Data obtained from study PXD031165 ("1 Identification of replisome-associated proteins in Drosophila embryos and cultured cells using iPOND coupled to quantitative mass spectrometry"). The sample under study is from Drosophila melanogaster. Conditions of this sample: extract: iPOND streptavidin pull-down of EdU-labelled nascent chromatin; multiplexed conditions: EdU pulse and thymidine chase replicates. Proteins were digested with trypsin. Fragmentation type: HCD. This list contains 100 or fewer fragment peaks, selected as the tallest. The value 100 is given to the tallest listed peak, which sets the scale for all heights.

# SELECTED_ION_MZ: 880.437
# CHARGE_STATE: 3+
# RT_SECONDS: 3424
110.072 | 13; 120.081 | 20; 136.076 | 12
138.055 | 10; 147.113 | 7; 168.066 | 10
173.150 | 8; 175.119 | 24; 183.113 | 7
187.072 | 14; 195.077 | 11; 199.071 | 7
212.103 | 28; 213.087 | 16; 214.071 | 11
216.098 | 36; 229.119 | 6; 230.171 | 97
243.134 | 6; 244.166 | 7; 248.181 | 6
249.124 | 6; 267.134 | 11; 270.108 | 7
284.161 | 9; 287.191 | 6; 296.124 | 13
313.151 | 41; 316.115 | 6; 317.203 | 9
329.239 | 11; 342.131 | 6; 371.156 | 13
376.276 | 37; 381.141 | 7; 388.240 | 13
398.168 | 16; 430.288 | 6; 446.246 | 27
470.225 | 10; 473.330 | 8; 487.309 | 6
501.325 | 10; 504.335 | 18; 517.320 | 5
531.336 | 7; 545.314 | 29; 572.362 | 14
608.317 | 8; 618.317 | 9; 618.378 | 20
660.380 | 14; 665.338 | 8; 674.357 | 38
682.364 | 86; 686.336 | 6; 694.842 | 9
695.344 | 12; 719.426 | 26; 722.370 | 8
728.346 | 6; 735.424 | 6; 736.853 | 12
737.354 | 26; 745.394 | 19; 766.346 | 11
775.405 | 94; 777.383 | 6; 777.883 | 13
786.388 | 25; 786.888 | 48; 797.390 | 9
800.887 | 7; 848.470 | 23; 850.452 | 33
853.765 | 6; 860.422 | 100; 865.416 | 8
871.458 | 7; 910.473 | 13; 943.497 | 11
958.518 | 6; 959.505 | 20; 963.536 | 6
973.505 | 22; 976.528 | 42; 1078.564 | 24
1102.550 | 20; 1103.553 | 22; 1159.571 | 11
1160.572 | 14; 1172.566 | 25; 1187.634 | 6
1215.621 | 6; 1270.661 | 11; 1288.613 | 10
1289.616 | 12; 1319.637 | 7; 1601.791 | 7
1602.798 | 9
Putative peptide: (+229.16)-SEVEADLEGEM(+15.99)EVQETNQK(+229.16) [0.90]
Modified residues: a TMT 6/10/11-plex tag on the N-terminus, oxidation on M11 and a TMT 6/10/11-plex tag on K19
Formula: C103[13C]8H181N25[15N]2O44S
Theoretical neutral mass: 2638.2686 Da
Matched intensity: 37%
Bonds covered: 16 of 18
Observed mass: 2638.289 Da
Fragment annotation:
m/z 376.28: y1
m/z 504.34: y2
m/z 618.38: y3
m/z 719.43: y4
m/z 848.47: y5
m/z 976.53: y6
m/z 317.20: b1
m/z 446.25: b2
m/z 545.31: b3
m/z 674.36: b4
m/z 745.39: b5
m/z 860.42: b6
m/z 973.51: b7
m/z 1102.55: b8
m/z 1159.57: b9
m/z 1288.61: b10
m/z 487.31: y2-NH3
m/z 958.52: y6-H2O
m/z 959.51: y6-NH3
m/z 517.32: a3
m/z 316.12: EAD internal
m/z 230.17: cleaved tag
m/z 1103.55: b8 isotope
m/z 1160.57: b9 isotope
m/z 1289.62: b10 isotope